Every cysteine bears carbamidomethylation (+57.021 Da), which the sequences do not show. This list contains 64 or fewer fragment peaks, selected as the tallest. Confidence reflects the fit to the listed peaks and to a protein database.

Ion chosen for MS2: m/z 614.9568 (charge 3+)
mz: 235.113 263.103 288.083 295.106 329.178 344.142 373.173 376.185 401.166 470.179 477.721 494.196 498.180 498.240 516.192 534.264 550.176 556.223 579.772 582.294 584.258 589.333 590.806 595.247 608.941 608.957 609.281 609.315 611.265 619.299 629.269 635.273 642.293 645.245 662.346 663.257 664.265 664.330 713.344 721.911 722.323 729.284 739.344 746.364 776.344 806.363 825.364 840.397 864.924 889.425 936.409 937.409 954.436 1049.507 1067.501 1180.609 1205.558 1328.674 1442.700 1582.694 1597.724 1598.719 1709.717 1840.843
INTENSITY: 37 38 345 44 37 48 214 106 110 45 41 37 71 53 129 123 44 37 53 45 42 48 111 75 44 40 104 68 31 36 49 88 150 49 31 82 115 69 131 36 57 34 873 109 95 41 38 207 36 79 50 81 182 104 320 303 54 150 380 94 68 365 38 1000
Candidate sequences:
1. N(+0.98)GDIDFIINTPGSHDAR [fairly confident]
PTMs: deamidation on N1; Bonds covered: 10 of 16; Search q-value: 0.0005; Source protein: Carbamoyl phosphate synthase large chain (carB, B2URJ1); Location: 999-1015; Species: Akkermansia muciniphila; Observed mass: 1841.849 Da; Order not shown by the fragments: N1-D3, G12-S13, H14-R17
Explained peaks:
263.103,internal-DF
288.083,b3
329.178,internal-INT
344.142,internal-DID
373.173,a4
376.185,internal-IDF
401.166,b4
477.721,y9^2
494.196,internal-PGSHD
498.180,b5-H2O
498.240,y4
516.192,b5
534.264,y10^2
582.294,y11-NH3^2
590.806,y11^2
608.957,precursor-H2O^3
609.281,precursor-NH3^3
642.293,y6
645.245,b6-H2O
663.257,b6
713.344,y13-NH3^2
722.323,y7-NH3
739.344,y7
776.344,b7
840.397,y8
889.425,b8
937.409,y9-NH3
954.436,y9
1049.507,y10-H2O
1180.609,y11
1442.700,y13

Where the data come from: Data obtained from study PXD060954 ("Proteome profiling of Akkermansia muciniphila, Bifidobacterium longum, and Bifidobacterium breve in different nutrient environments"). The sample derives from Akkermansia muciniphila ATCC BAA-835. Recorded for this sample: strain: ATCC BAA-835; treatment: monoculture; medium: BHI base medium; material: cell pellet; time: 24 h. Protein digestion was performed with trypsin. Data were collected on timsTOF Pro.